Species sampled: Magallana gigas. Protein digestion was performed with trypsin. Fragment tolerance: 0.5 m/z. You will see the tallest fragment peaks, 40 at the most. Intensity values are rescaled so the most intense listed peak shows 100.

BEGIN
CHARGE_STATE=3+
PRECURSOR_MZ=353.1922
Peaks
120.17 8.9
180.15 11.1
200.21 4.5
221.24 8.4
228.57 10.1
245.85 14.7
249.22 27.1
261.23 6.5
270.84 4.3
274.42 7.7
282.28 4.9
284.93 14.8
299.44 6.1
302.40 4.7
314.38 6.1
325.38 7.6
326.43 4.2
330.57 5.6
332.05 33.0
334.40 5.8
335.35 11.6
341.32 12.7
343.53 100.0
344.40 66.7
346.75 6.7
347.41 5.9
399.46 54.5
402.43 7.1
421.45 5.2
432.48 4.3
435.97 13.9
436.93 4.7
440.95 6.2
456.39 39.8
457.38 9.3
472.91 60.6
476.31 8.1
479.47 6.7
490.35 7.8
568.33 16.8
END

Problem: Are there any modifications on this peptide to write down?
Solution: Yes. Modification list: oxidation on M2.

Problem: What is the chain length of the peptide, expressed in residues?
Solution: 9 residues.

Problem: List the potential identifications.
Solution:
  IM[+15.9949]IGHFPAR (confidence 99%)

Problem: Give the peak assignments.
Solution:
490.35 → y(4)+
245.85 → y(4)++
314.38 → y(5)++
399.46 → y(7)++
472.91 → y(8)++
261.23 → b(2)+
568.33 → b(5)+
284.93 → b(5)++
120.17 → imm F